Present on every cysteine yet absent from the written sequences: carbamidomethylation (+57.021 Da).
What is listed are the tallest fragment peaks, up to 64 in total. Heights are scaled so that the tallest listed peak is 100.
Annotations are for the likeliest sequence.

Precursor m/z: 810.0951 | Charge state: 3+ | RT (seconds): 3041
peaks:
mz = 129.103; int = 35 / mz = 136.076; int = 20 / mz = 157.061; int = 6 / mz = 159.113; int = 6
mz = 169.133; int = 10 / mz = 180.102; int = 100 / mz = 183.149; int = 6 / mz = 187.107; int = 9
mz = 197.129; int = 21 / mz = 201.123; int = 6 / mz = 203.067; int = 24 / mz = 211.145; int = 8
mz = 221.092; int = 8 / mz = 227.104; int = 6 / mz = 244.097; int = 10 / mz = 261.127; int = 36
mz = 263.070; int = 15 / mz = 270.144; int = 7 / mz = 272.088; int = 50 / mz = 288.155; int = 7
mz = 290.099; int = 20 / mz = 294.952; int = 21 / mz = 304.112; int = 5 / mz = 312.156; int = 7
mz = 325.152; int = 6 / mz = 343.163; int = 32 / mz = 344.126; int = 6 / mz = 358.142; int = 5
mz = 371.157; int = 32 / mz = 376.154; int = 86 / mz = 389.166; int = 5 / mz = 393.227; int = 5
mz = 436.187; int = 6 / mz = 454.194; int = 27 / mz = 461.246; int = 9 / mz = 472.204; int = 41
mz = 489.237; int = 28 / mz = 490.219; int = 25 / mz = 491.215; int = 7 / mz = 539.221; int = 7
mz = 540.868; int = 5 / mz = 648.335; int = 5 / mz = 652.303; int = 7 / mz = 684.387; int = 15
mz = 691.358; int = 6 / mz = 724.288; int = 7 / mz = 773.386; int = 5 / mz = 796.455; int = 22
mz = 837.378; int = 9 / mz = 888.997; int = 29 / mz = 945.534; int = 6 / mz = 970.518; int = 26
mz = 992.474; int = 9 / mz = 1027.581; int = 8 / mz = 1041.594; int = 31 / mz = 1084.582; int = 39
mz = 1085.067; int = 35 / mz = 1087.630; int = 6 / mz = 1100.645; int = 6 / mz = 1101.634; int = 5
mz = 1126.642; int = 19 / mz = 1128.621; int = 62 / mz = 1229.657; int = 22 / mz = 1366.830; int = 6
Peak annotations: y5 684.387 | y8 +PFL 1041.594 | y13(2+) 796.455 | y15(2+) +GQ 888.997 | y16(2+) +Y 970.518 | y18(2+) +DL 1084.582 | b2 +IM(ox) 261.127 | b3 +D 376.154 | b4 +L 489.237 | b5 +Y 652.303 | b7 +GQ 837.378 | y1-H2O 129.103 | y2-NH3 201.123 | b2-CH4SO 197.129 | b3-CH4SO 312.156 | b3-H2O 358.142 | b7-CH4SO 773.386 | a4 461.246 | int(M(ox)DLY) 539.221 | Y immonium 136.076
Shortlist: {"IM(ox)DLYGQPEPVKPFLFYRAK": "90%"}
Theoretical neutral mass: 2427.2661 Da | Precursor mass error: -1.1 ppm | Protein: Interleukin-36 gamma (IL36G, Q9NZH8) | Taxon: Homo sapiens

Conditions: Organism: Homo sapiens. Peptides were generated by digestion with trypsin. Fragmentation: HCD.